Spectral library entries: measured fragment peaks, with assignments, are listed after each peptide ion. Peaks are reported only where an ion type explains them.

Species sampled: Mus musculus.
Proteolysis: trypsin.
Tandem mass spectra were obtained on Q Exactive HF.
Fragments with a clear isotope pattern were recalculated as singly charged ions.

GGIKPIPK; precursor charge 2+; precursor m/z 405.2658
147.113 : 29 = y1
226.155 : 27 = y2-H2O
244.166 : 100 = y2
339.239 : 27 = y3-H2O
453.282 : 12 = b5
454.304 : 26 = y4
538.372 : 14 = a6
566.366 : 99 = b6
582.398 : 23 = y5
809.524 : 97 = precursor
Conf.: very high

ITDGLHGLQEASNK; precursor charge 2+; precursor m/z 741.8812
147.113 : 4 = y1
187.144 : 2 = a2
215.139 : 1 = b2
261.156 : 4 = y2
308.171 : 1 = int(GLH)
348.188 : 4 = y3
387.188 : 3 = b4
419.225 : 4 = y4
548.267 : 1 = y5
609.336 : 2 = a6
637.330 : 5 = b6
694.352 : 1 = b7
807.440 : 2 = b8
846.433 : 17 = y8
983.491 : 29 = y9
1135.574 : 4 = b11
1153.596 : 18 = y11
1222.603 : 2 = b12
1268.625 : 14 = y12
1319.632 : 2 = b13-NH3
1351.655 : 6 = y13-H2O
1369.671 : 12 = y13
1482.755 : 100 = precursor
Conf.: very high